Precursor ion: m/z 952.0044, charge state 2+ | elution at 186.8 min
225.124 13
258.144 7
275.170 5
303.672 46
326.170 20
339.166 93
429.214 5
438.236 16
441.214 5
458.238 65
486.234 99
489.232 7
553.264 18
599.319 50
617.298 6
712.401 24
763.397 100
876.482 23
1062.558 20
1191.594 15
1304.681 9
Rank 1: [Gln->pyro-Glu]-QLNFLLEWLPIDYQK (0.99)
Mods: cyclisation to pyroglutamate on the N-terminus
Matched intensity: 91%
Taxon: Streptococcus mutans
Neutral mass: 1901.994 Da
Residues whose order the peaks leave open: Q1-L2, P10-I11, Q14-K15
Annotation:
| m/z | ion |
|---|---|
| 275.170 | y2 |
| 438.236 | y3 |
| 553.264 | y4 |
| 763.397 | y6 |
| 876.482 | y7 |
| 1062.558 | y8 |
| 1191.594 | y9 |
| 1304.681 | y10 |
| 225.124 | b2 |
| 339.166 | b3 |
| 486.234 | b4 |
| 599.319 | b5 |
| 712.401 | b6 |
| 258.144 | y2-NH3 |
| 458.238 | a4 |
| 326.170 | int(PID) |
| 429.214 | int(LEW) |
| 489.232 | int(PIDY) |

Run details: The analysed material came from Streptococcus mutans serotype C. Sample conditions: material: cytoplasmic membrane; medium: Terleckyj defined medium; genotype: wild type. enzyme=trypsin. Instrument of acquisition: Q Exactive HF.